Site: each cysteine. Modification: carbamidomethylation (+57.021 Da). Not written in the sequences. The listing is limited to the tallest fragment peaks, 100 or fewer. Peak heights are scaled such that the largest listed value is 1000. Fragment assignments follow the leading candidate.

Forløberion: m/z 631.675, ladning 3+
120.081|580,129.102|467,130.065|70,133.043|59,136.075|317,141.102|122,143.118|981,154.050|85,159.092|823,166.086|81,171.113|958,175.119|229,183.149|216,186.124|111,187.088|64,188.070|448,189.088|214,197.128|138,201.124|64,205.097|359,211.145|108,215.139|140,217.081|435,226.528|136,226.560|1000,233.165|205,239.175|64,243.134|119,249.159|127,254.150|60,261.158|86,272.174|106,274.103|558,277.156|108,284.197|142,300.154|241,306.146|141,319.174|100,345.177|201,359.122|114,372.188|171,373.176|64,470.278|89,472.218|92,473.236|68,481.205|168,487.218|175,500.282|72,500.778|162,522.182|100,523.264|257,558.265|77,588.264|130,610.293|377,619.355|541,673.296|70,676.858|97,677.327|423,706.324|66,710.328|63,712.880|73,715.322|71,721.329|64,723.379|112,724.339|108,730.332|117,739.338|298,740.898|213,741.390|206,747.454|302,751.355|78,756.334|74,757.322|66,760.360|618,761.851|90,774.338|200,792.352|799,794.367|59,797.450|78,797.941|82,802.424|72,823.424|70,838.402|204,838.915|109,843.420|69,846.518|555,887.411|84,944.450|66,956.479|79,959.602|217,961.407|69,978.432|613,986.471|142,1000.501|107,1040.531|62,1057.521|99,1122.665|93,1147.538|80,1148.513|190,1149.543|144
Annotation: a(2) = 143.118, b(2) = 171.113, immonium F = 120.081, y(7) = 846.518, y(5) = 619.355, immonium Y = 136.075, y(6) = 747.454, b(3) = 300.154, y(1) = 175.119, y(8) = 959.602, y(13)++ = 740.898, y(11)++ = 676.858, y(9) = 1122.665, y(14)++ = 797.450
Assignment: GLELGADDYIVKPFSIR
Reliability: very high, 99%
Mods: none
Elemental formula: C87H137N21O26
Intensity explained: 26%
Backbone bonds with an ion: 10 of 16
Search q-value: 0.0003
Protein: DNA-binding response regulator (CBS1_08385, A0ABX5QTY5)
Location: 95-111
Protein's organism: Fervidobacterium changbaicum
Neutral mass: 1892.003 Da
Termini: one end was not made by the enzyme

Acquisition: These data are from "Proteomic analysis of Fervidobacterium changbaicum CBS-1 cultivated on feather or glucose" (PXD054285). Species: Fervidobacterium changbaicum. Conditions of this sample: strain: CBS-1; genome: CP026721. Protease for the digest: trypsin. MS used: Orbitrap Exploris 480.